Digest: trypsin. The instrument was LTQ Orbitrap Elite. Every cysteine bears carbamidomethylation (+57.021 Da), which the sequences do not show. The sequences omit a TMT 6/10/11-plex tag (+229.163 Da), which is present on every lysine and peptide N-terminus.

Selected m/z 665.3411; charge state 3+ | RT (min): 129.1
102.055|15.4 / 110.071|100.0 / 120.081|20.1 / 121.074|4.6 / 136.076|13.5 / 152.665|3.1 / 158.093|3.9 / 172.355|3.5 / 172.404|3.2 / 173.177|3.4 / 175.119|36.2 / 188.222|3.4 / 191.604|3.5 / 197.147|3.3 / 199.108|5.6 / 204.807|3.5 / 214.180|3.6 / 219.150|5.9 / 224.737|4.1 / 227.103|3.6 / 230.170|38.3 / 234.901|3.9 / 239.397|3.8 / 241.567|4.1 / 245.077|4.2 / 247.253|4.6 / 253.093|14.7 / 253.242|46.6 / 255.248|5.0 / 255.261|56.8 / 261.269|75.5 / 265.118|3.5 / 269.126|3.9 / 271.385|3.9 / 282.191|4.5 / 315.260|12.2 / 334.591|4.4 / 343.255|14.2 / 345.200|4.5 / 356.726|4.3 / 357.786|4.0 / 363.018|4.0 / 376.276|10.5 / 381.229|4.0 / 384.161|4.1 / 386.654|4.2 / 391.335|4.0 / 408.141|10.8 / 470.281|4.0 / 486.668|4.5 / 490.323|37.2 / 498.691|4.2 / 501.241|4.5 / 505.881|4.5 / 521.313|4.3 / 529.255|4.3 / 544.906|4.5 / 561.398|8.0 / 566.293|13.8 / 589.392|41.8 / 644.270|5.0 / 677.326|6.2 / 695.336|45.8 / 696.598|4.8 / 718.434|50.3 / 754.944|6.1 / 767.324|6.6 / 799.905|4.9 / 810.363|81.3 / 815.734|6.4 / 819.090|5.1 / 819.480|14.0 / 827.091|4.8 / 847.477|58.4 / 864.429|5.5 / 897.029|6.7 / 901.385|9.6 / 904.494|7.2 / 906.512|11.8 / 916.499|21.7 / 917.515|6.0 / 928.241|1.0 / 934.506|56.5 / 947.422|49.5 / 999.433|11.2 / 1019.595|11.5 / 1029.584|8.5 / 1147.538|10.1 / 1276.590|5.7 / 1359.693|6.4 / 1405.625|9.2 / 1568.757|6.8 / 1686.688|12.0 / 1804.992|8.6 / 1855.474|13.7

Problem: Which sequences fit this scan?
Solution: LFVEESIHDEYVER 0.99

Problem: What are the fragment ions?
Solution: 175.12 y1, 566.29 y4, 695.34 y5, 810.36 y6, 947.42 y7, 1147.54 y9, 1276.59 y10, 1405.63 y11, 343.26 b1, 490.32 b2, 589.39 b3, 718.43 b4, 847.48 b5, 934.51 b6, 158.09 y1-NH3, 677.33 y5-H2O, 916.50 b6-H2O, 1029.58 b7-H2O, 315.26 a1, 561.40 a3, 819.48 a5, 906.51 a6, 245.08 int. DE, 253.09 int. HD, 408.14 int. DEY, 102.06 imm E, 110.07 imm H, 120.08 imm F, 136.08 imm Y, 230.17 intact tag

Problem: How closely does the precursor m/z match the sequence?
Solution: Referenced to the computed m/z of 665.3405, the error is +1.0 ppm.